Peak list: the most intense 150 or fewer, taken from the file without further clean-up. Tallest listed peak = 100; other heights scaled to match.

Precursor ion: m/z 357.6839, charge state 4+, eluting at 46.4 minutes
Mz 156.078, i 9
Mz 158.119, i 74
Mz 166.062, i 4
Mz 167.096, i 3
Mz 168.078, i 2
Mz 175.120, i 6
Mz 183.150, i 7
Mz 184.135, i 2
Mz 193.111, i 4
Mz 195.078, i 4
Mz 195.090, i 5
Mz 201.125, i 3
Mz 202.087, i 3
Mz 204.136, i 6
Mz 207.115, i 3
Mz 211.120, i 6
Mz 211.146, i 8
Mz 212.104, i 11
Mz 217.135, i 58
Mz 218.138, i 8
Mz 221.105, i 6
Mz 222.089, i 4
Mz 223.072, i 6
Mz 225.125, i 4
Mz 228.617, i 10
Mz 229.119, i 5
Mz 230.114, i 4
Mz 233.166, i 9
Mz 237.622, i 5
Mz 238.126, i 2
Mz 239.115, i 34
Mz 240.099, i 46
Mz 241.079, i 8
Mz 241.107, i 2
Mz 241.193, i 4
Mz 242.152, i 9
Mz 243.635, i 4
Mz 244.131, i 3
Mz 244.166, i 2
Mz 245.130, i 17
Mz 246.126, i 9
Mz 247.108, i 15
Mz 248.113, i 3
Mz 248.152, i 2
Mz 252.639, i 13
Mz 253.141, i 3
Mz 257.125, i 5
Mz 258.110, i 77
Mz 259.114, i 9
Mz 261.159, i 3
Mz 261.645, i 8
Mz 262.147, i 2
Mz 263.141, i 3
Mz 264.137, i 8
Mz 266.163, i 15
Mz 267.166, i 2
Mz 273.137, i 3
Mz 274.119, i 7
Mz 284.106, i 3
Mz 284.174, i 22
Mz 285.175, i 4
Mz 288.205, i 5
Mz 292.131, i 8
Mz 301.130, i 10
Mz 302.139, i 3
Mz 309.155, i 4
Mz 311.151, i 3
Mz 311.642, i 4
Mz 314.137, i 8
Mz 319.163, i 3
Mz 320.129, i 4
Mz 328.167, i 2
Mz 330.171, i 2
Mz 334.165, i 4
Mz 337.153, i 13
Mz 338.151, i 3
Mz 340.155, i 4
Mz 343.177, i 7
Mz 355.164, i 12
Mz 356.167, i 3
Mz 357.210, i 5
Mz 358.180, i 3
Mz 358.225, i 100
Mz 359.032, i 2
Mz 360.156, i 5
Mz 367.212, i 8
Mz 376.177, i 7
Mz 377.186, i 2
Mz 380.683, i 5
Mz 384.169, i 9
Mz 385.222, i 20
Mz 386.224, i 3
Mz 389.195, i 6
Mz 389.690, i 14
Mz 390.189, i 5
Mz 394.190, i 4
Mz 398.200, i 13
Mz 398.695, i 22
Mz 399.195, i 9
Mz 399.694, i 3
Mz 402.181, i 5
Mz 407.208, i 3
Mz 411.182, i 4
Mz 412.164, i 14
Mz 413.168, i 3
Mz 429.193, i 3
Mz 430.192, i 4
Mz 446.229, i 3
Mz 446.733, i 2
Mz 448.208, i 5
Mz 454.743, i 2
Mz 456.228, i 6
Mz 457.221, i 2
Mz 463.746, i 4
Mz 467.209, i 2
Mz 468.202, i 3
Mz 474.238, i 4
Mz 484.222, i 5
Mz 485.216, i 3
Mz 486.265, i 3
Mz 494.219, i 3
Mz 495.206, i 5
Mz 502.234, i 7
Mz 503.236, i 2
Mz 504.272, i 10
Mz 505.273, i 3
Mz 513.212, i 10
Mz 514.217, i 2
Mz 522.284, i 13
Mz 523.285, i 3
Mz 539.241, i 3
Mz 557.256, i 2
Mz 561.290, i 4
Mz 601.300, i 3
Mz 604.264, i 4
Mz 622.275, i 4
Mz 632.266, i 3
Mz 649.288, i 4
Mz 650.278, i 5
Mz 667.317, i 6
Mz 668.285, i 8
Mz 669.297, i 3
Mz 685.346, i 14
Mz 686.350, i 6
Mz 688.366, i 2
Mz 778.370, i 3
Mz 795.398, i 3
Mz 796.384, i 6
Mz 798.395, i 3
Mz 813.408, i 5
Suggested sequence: EQPFLQYHTHK, secure, 99%
PTMs: none
Elemental formula: C66H94N18O18
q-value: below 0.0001
Precursor neutral mass: 1426.706 Da
Fragment matches: 230.114 a2, 240.099 b2-H2O, 252.639 y4-H2O 2+, 253.141 y4-H2O 2+ iso1, 258.110 b2, 259.114 b2 iso1, 261.645 y4 2+, 262.147 y4 2+ iso1, 266.163 y2-H2O, 267.166 y2-H2O iso1, 284.174 y2, 285.175 y2 iso1, 337.153 b3-H2O, 343.177 y5 2+, 355.164 b3, 356.167 b3 iso1, 367.212 y3-H2O, 376.177 int(HTH), 384.169 int(YHT-H2O), 385.222 y3, 386.224 y3 iso1, 398.200 y6-H2O 2+, 398.695 y6-NH3 2+, 399.195 y6-NH3 2+ iso1, 399.694 y6-NH3 2+ iso2, 402.181 int(YHT), 407.208 y6 2+, 429.193 int(QYH), 454.743 y7-H2O 2+, 463.746 y7 2+, 474.238 a4, 484.222 b4-H2O, 502.234 b4, 503.236 b4 iso1, 504.272 y4-H2O, 505.273 y4-H2O iso1, 522.284 y4, 523.285 y4 iso1, 539.241 int(YHTH), 685.346 y5, 686.350 y5 iso1, 795.398 y6-H2O, 796.384 y6-NH3, 813.408 y6

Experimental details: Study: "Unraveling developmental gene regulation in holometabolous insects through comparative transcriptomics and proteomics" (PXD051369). The biological source of the sample is Bombyx mori. Recorded for this sample: material: whole animal; time: egg, freshly laid (white); stage: egg. Enzyme used for proteolysis: trypsin. Spectra were acquired by HCD fragmentation; the instrument was Orbitrap Exploris 480.